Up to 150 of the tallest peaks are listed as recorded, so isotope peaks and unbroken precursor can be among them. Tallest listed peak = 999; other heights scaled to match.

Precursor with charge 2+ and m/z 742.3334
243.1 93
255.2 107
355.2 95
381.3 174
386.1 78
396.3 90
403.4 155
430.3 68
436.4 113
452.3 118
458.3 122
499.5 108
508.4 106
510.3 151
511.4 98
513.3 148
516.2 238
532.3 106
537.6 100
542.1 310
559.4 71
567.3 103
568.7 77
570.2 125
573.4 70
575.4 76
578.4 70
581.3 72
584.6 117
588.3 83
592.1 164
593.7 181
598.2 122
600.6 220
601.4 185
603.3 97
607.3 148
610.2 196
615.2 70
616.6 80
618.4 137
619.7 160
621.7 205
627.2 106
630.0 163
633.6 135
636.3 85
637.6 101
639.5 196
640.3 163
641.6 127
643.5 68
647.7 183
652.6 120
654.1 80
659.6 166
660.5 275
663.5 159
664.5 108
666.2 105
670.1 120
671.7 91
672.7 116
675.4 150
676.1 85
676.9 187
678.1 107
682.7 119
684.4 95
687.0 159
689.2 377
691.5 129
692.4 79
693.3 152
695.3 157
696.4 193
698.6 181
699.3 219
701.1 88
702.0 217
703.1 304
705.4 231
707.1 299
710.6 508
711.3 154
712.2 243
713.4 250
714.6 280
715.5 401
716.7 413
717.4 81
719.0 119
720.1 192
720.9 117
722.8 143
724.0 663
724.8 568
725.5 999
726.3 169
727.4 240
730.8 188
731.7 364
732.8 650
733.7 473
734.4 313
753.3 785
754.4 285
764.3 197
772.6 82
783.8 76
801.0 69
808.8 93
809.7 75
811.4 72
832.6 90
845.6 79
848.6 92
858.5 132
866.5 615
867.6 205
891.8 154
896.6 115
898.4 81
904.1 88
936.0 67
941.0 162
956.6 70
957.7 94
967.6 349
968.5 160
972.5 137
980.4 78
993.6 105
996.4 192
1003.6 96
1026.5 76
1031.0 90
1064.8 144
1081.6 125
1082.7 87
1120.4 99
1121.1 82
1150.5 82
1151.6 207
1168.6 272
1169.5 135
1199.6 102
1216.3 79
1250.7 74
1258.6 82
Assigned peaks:
* 381.3 = y3+
* 403.4 = b4+
* 510.3 = y4+
* 618.4 = b6+
* 639.5 = y5+
* 713.4 = b7-H2O+
* 732.8 = precursor-H2O++
* 753.3 = y6+
* 754.4 = y6+ iso1
* 845.6 = b8+
* 866.5 = y7+
* 867.6 = y7+ iso1
* 956.6 = b9-H2O+
* 967.6 = y8+
* 968.5 = y8+ iso1
* 1081.6 = y9+
* 1082.7 = y9+ iso1
* 1168.6 = y10+
* 1169.5 = y10+ iso1
* 1250.7 = b11+
Candidates: {"SDISNTINEEM(ox)SK": "99%"}
Molecular formula: C58H98N16O27S
Calculated monoisotopic mass: 1482.6508 Da
Backbone bonds with an ion: 9 of 12
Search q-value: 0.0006
Neutral mass: 1482.652 Da
Residues the ladder does not order: S1-I3, S12-K13

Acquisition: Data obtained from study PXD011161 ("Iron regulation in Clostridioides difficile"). Species of origin: Clostridioides difficile 050-P50-2011. Cells lysed by sonication in urea/thiourea/CHAPS buffer, acetone precipitation, SDS-PAGE with lanes cut into 10 slices, in-gel trypsin digestion; nanoLC (self-packed C18, 80 min acetic acid/acetonitrile gradient) on an Orbitrap Elite. Recorded for this sample: material: cells (cytoplasmic proteome); genotype: wild type; treatment: low iron; dose: 0.2 µM iron; time: exponential growth phase; medium: Clostridium difficile minimal medium (CDMM). Digest: trypsin. Spectra were acquired by CID fragmentation; the instrument was LTQ Orbitrap Elite. The fragment scans are low resolution (about ±0.5 m/z).